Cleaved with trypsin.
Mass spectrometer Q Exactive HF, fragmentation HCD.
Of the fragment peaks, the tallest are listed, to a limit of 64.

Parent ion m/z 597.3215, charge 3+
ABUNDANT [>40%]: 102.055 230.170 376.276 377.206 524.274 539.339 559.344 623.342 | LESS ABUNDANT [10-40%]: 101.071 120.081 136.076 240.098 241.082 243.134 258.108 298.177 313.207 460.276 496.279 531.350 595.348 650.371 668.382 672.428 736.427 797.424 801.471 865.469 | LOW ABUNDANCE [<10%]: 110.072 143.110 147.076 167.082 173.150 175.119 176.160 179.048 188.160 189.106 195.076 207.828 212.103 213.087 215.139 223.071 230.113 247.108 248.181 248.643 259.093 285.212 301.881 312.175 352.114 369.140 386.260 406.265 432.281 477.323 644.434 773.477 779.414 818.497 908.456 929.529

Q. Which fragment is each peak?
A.
| m/z | ion |
|---|---|
| 376.276 | y(1)+ |
| 539.339 | y(2)+ |
| 623.342 | b(3)+ |
| 524.274 | b(2)+ |
| 230.170 | cleaved tag |
| 559.344 | b(3)-CH4SO+ |
| 102.055 | Imm-E |
| 377.206 | b(1)+ |
| 736.427 | b(4)+ |
| 668.382 | y(3)+ |
| 136.076 | Imm-Y |
| 672.428 | b(4)-CH4SO+ |
| 460.276 | b(2)-CH4SO+ |
| 240.098 | int(EQ-H2O) |
| 801.471 | b(5)-CH4SO+ |
| 241.082 | int(EE-H2O) |
| 797.424 | y(4)+ |
| 120.081 | Imm-F |
| 101.071 | Imm-Q |
| 595.348 | a(3)+ |
| 865.469 | b(5)+ |
| 496.279 | a(2)+ |
| 243.134 | int(LE) |
| 650.371 | y(3)-H2O+ |
| 258.108 | int(EQ) |
| 908.456 | y(5)-NH3+ |
| 215.139 | int(LE-CO) |
| 779.414 | y(4)-H2O+ |
| 929.529 | b(6)-CH4SO+ |
| 259.093 | int(EE) |
| 230.113 | int(EQ-CO) |

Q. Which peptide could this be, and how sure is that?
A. [TMT6plex]-M[Oxidation]FVLEQEEYK[TMT6plex] (confidence 0.99)

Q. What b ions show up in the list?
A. b1, b2, b3, b4 and b5.

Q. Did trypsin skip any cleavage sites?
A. No, none.

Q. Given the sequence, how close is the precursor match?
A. Compared with the calculated m/z (597.3197), the error amounts to +3.0 ppm.